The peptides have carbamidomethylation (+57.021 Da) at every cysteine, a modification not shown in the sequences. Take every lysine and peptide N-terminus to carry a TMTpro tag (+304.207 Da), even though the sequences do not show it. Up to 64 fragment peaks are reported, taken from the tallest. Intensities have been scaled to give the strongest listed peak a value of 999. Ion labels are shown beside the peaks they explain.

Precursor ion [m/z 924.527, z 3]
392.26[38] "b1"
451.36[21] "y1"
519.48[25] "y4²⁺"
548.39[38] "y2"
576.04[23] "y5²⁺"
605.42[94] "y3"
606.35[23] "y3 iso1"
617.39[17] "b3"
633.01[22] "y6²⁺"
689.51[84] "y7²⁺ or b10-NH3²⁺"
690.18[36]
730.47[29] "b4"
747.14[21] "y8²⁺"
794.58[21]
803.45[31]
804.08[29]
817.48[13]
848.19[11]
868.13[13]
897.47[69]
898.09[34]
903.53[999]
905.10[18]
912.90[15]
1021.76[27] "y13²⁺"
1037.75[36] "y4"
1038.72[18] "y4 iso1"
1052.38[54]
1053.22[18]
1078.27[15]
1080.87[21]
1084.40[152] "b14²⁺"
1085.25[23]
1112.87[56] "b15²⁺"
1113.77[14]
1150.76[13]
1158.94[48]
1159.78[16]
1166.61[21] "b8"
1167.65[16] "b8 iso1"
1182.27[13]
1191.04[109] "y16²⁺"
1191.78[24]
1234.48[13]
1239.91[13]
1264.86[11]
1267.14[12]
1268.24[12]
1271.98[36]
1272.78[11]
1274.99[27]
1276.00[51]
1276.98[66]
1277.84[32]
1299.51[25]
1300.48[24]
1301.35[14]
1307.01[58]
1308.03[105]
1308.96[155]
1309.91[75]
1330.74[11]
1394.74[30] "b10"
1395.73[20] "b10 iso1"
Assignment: SPQISM(ox)SDIDLNLKGPK - very strong
Modifications: oxidation on M6
Calculated monoisotopic mass: 2770.5721 Da
Share of listed intensity explained: 29%
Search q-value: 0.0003
Measured neutral mass: 2770.559 Da
Residues the ladder does not order: P2-Q3, S5-D8

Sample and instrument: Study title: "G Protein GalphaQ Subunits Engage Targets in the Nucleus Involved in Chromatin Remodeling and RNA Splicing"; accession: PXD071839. In terms of species, the sample is from Homo sapiens. Conditions of this sample: strain: HEK293A; material: cells; extract: streptavidin pulldown of biotinylated proteins; multiplexed conditions: Galphaq(Q209L)-TurboID, Galphaq(wild type)-TurboID, TurboID-CaaX control. The protein sample was treated with trypsin for digestion. Peptides were fragmented with CID and the spectra were recorded on Orbitrap Fusion. Fragment tolerance: 0.5 m/z.